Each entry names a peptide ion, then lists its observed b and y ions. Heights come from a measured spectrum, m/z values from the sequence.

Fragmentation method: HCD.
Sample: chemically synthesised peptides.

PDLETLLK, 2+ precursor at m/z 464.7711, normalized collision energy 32
<pre>
	147.11/46 = y1
	213.09/53 = b2
	260.20/28 = y2
	326.17/23 = b3
	373.28/7 = y3
	455.21/12 = b4
	474.33/21 = y4
	556.26/13 = b5
	603.37/23 = y5
	669.35/13 = b6
	716.46/60 = y6
	782.43/3 = b7
	831.48/100 = y7
</pre>

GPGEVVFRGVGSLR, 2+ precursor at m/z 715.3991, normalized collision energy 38
<pre>
	155.08/44 = b2
	175.12/100 = y1
	212.10/38 = b3
	288.20/5 = y2
	341.15/43 = b4
	375.24/3 = y3
	432.26/14 = y4
	440.21/19 = b5
	446.26/4 = y8 2+
	495.80/8 = y9 2+
	528.29/2 = b11 2+
	531.32/6 = y5
	539.28/4 = b6
	545.33/48 = y10 2+
	588.35/48 = y6
	609.85/4 = y11 2+
	638.36/4 = y12 2+
	686.35/5 = b7
	686.89/9 = y13 2+
	744.45/2 = y7
	842.45/12 = b8
	891.52/4 = y8
	990.58/3 = y9
	998.54/6 = b10
	1055.56/5 = b11
	1142.60/11 = b12
	1255.68/11 = b13
</pre>

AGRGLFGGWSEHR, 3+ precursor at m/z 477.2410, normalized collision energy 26
<pre>
	129.07/1 = b2
	156.59/5 = y2 2+
	175.12/11 = y1
	221.11/1 = y3 2+
	264.63/22 = y4 2+
	285.17/1 = b3
	301.67/1 = b6 2+
	312.18/23 = y2
	330.18/1 = b7 2+
	357.67/20 = y5 2+
	358.70/3 = b8 2+
	386.18/20 = y6 2+
	414.69/20 = y7 2+
	441.22/23 = y3
	451.74/12 = b9 2+
	455.27/14 = b5
	488.23/6 = y8 2+
	495.25/4 = b10 2+
	528.25/100 = y4
	559.77/1 = b11 2+
	573.28/1 = y10 2+
	602.34/19 = b6
	628.30/3 = b12 2+
	651.33/1 = y11 2+
	659.36/22 = b7
	679.84/2 = y12 2+
	714.33/14 = y5
	716.38/73 = b8
	771.35/10 = y6
	828.37/17 = y7
	902.46/12 = b9
	975.44/1 = y8
	989.50/3 = b10
	1118.54/4 = b11
</pre>

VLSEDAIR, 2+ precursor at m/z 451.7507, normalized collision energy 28
<pre>
	175.12/3 = y1
	213.16/19 = b2
	288.20/1 = y2
	300.19/2 = b3
	345.67/1 = y6 2+
	359.24/5 = y3
	402.22/2 = y7 2+
	474.27/8 = y4
	603.31/7 = y5
	690.34/100 = y6
	803.43/14 = y7
</pre>

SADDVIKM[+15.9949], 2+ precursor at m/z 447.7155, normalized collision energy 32
<pre>
	159.08/87 = b2
	166.05/25 = y1
	274.10/16 = b3
	294.15/100 = y2
	389.13/15 = b4
	407.23/44 = y3
	488.20/4 = b5
	506.30/15 = y4
	621.33/18 = y5
	736.35/35 = y6
	807.39/4 = y7
</pre>

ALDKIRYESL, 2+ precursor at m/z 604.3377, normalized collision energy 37
<pre>
	132.10/17 = y1
	185.13/27 = b2
	219.13/19 = y2
	300.16/6 = b3
	348.18/1 = y3
	349.22/5 = b6 2+
	428.25/2 = b4
	430.75/1 = b7 2+
	454.76/9 = y7 2+
	495.27/3 = b8 2+
	511.24/1 = y4
	512.28/10 = y8 2+
	538.79/3 = b9 2+
	541.33/6 = b5
	568.82/5 = y9 2+
	667.34/45 = y5
	697.44/7 = b6
	780.43/65 = y6
	860.50/2 = b7
	908.52/53 = y7
	989.54/7 = b8
	1023.55/100 = y8
	1076.57/2 = b9
	1136.63/5 = y9
</pre>

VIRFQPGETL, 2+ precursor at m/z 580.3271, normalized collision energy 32
<pre>
	132.10/17 = y1
	213.16/3 = b2
	233.15/43 = y2
	322.70/4 = b5 2+
	369.26/12 = b3
	371.22/3 = b6 2+
	399.73/7 = b7 2+
	464.26/4 = b8 2+
	514.78/2 = b9 2+
	516.27/24 = y5
	516.33/6 = b4
	644.39/100 = b5
	741.44/2 = b6
	798.46/26 = b7
	927.50/87 = b8
	947.49/10 = y8
	1028.55/14 = b9
	1060.58/2 = y9
</pre>

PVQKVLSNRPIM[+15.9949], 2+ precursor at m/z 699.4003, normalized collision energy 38
<pre>
	166.05/20 = y1
	197.13/85 = b2
	279.14/5 = y2
	325.19/95 = b3
	376.19/24 = y3
	453.28/33 = b4
	511.81/2 = b9 2+
	532.29/7 = y4
	537.31/11 = y9 2+
	552.35/27 = b5
	560.34/20 = b10 2+
	601.34/5 = y10 2+
	646.33/16 = y5
	650.87/2 = y11 2+
	665.43/8 = b6
	733.37/62 = y6
	752.47/18 = b7
	846.45/100 = y7
	945.52/87 = y8
	1022.61/4 = b9
	1073.61/39 = y9
	1119.66/4 = b10
	1201.67/18 = y10
</pre>

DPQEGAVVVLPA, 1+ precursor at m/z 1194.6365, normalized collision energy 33
<pre>
	187.11/5 = y2
	213.09/1 = b2
	300.19/2 = y3
	341.15/11 = b3
	470.19/22 = b4
	527.21/17 = b5
	598.25/86 = b6
	697.32/100 = b7
	796.38/77 = b8
	895.45/41 = b9
	1008.54/10 = b10
</pre>

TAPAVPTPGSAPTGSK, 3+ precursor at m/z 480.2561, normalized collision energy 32
<pre>
	147.11/31 = y1
	173.09/70 = b2
	341.18/44 = b4
	401.21/100 = y9 2+
	440.25/54 = b5
	489.27/55 = y5
	560.30/21 = y6
	633.84/12 = y14 2+
	647.34/25 = y7
	704.36/50 = y8
	801.41/90 = y9
	999.51/26 = y11
</pre>

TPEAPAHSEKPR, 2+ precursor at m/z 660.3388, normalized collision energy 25
<pre>
	199.11/11 = b2
	328.15/16 = b3
	399.19/63 = b4
	400.27/14 = y3
	461.25/34 = y8 2+
	496.77/63 = y9 2+
	561.29/42 = y10 2+
	609.81/45 = y11 2+
	616.34/16 = y5
	753.40/11 = y6
	920.41/13 = b9
	921.49/100 = y8
	1048.51/16 = b10
</pre>